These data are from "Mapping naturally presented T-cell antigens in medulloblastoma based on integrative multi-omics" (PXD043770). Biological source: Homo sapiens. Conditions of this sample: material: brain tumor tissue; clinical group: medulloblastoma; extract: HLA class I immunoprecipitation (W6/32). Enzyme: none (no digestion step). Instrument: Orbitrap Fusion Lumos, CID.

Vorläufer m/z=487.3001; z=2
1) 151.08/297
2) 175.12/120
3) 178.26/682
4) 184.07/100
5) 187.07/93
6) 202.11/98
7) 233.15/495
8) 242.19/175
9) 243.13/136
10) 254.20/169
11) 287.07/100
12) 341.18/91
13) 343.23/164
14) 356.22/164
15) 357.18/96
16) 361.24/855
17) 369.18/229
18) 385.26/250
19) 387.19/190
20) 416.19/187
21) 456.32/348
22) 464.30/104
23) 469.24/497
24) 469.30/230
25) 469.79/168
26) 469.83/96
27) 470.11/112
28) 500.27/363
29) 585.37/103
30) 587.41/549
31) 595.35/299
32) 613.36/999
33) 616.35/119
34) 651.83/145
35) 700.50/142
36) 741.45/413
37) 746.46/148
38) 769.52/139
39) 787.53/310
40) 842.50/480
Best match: GESLLIKTL (99%)
Precursor error: +0.1 ppm
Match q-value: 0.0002
Species: Homo sapiens
Order taken from the database: G1-E2
Identified fragments: 187.07 [b2] | 233.15 [y2] | 242.19 [internal IK] | 343.23 [y3-18] | 361.24 [y3] | 369.18 [b4-18] | 385.26 [y7-18(2+)] | 387.19 [b4] | 456.32 [y4-18] | 500.27 [b5] | 587.41 [y5] | 595.35 [b6-18] | 613.36 [b6] | 700.50 [y6] | 741.45 [b7] | 769.52 [y7-18] | 787.53 [y7] | 842.50 [b8]